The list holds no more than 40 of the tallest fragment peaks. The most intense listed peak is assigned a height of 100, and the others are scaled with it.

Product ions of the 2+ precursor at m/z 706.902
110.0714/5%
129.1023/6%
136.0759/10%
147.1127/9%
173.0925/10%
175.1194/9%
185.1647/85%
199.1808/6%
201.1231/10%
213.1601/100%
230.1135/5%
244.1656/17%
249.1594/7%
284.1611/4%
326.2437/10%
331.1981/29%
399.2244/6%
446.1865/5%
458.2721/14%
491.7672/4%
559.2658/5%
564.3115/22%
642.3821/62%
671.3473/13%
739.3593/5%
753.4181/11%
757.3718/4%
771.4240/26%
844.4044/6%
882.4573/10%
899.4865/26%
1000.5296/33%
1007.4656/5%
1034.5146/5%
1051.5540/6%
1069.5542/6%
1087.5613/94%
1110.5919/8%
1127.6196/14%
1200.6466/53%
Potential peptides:
#1 VIISTQEPTISPK - 99%
Modifications: none; Calculated monoisotopic mass: 1411.7922 Da; Intensity explained: 79%; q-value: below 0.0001; Measured neutral mass: 1411.789 Da; Residues the ladder does not order: V1-I2, P8-I10
Interpreted peaks:
147.11 → y(1) +K
244.17 → y(2) +P
331.20 → y(3) +S
899.49 → y(8)
1000.53 → y(9) +T
1087.56 → y(10) +S
1200.65 → y(11) +I
213.16 → b(2) +VI
326.24 → b(3) +I
642.38 → b(6) +STQ
771.42 → b(7) +E
129.10 → y(1)-H2O
882.46 → y(8)-NH3
491.77 → y(9)-H2O^2+
1069.55 → y(10)-H2O
753.42 → b(7)-H2O
185.16 → a(2)
201.12 → int(IS)
230.11 → int(TQ)
399.22 → int(PTIS)
446.19 → int(STQE)

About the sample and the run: This one is from Sordaria macrospora. Sample conditions: strain: R19027 (wild type); genotype: wild type; genome: PRJNA391581; material: mycelium; time: 7 days; medium: BMM liquid medium; method: trypsin digestion, pH 8. Enzyme: trypsin.